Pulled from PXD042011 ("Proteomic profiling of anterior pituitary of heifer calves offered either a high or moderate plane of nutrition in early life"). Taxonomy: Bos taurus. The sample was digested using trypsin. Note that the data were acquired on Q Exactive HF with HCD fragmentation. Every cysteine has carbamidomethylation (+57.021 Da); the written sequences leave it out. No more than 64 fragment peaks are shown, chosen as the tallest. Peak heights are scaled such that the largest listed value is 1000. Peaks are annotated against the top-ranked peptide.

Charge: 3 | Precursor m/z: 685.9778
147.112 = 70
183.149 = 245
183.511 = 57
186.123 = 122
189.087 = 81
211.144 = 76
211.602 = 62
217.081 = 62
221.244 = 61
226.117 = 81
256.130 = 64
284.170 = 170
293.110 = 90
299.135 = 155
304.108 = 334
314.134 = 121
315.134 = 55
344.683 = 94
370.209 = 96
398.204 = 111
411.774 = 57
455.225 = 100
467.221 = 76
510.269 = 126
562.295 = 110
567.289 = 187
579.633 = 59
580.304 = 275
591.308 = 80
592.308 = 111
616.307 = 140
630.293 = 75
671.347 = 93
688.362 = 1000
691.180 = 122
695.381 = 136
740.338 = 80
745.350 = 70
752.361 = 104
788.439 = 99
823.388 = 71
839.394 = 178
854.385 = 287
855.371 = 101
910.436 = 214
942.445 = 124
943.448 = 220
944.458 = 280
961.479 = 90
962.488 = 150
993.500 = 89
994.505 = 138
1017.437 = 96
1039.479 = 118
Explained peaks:
- y1, 147.112
- y2, 284.170
- y5, 567.289
- y7, 752.361
- y8, 839.394
- y9, 910.436
- y10, 1039.479
- b4, 467.221
- b5, 580.304
- b6, 740.338
- b7, 854.385
- b8, 1017.437
- b5-H2O, 562.295
Call: HEVTICNYEASANPADHK 99%
Molecular formula: C86H130N26O31S; Intensity explained: 26%; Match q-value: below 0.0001; From protein: PITH domain-containing protein 1 (PITHD1, A5PK88); Protein positions: 182-199; Measured neutral mass: 2054.912 Da; Stretches of unproven order: H1-T4, A12-N13, P14-D16